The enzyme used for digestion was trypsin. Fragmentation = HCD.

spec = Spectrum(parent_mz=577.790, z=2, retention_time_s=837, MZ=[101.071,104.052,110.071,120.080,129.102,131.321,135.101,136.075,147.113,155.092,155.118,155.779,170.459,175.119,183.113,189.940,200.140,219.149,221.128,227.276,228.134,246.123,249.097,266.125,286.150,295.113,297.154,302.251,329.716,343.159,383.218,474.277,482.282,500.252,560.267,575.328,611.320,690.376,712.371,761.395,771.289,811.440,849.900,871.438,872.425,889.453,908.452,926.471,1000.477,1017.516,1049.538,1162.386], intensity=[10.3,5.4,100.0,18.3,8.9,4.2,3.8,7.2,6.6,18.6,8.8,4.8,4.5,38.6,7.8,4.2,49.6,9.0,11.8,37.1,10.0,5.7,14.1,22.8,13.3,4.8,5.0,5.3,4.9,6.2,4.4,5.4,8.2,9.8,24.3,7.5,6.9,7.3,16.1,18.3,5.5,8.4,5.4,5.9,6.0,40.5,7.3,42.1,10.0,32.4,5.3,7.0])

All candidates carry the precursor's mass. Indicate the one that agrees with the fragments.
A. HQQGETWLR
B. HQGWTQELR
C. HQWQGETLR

HQQGETWLR, listed as A. Match counts for b and y ions: 7 for A, 4 for B and 4 for C.

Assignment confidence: secure, 99%
Identified fragments: y1 175.119; y3 474.277; y4 575.328; y6 761.395; y7 889.453; y8 1017.516; b2 266.125; y7-H2O 871.438; y7-NH3 872.425; y8-NH3 1000.477; y8-H2O++ 500.252; b2-NH3 249.097; Q immonium 101.071; H immonium 110.071